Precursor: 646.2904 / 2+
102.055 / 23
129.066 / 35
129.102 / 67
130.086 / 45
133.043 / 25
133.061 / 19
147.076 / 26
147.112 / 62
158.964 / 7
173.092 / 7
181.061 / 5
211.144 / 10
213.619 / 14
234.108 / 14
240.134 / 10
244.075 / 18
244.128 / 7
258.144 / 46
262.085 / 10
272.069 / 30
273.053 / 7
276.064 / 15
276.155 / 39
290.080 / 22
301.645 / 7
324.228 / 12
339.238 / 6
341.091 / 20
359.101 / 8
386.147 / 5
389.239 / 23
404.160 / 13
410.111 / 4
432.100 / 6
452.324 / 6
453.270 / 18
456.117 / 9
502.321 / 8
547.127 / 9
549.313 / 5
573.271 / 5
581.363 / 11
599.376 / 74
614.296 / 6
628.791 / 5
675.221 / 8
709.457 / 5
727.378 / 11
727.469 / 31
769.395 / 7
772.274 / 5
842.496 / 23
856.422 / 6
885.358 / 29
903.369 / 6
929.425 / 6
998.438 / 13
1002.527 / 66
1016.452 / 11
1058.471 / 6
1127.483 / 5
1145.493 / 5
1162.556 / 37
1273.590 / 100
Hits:
#1 VVVHNGYC[Carbamidomethyl]ETN (0.90)
Mods: carbamidomethylation on C8 | Matched intensity: 9% | Backbone bonds with an ion: 5 of 10 | Precursor neutral mass: 1290.566 Da
Interpreted peaks: Imm-C(cam) = 133.043 | Imm-E = 102.055 | y(1) = 133.061 | y(2) = 234.108 | b(7) = 769.395 | b(9) = 1058.471 | b(8) = 929.425 | b(5) = 549.313

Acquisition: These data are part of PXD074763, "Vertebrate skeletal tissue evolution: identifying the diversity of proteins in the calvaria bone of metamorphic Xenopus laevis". The sample was sourced from Xenopus laevis. Sample details: material: calvaria bone (frontoparietal); time: stage NF60 (metamorphic tadpole). Peptides were generated by digestion with trypsin. Acquired on Q Exactive HF-X. Fragments with a clear isotope pattern were recalculated as singly charged ions.